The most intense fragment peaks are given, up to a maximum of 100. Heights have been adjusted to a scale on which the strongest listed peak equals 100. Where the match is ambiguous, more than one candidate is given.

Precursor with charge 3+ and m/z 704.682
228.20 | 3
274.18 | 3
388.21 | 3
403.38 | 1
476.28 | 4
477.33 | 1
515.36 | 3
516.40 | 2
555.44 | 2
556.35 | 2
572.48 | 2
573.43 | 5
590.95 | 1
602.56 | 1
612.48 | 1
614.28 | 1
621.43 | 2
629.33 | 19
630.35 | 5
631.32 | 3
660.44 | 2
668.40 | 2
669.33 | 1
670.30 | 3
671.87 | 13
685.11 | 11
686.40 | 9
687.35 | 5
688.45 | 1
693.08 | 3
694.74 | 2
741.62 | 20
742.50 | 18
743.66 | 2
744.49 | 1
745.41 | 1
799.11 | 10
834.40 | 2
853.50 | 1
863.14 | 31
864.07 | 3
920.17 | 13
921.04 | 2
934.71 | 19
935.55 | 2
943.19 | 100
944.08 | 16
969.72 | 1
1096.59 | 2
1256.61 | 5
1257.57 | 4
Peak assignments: 274.18 is y2 | 629.33 is y5 | 741.62 is y12++ | 799.11 is y13++ | 834.40 is y14++ | 863.14 is y15++ | 943.19 is y16++ | 671.87 is y17+++ | 228.20 is b2 | 388.21 is b3 | 631.32 is b6 | 920.17 is b16++ | 934.71 is y16-NH3++ | 685.11 is b12++ or y11++ | 630.35 is y5 M+1
Sequence: VKC[Carbamidomethyl]GADIPIEERDPEEVR
Confidence in the match: very strong
Chemical formula: C88H146N26O32S
Intensity explained: 69%
Cleavages seen: 8 of 17
From protein: Methylthioribose-1-phosphate isomerase (mtnA, O31662)
Location: 281-298
Species: Bacillus subtilis

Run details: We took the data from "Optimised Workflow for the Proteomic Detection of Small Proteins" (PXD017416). Derived from Bacillus subtilis subsp. subtilis str. 168. Sample details: strain: 168 trp+; material: cells (intracellular proteins); extract: Arg-C digest; method: LTQ Orbitrap Elite, CID. How were the ions fragmented? By CID. Low-resolution MS/MS; allow 0.5 m/z on fragment masses.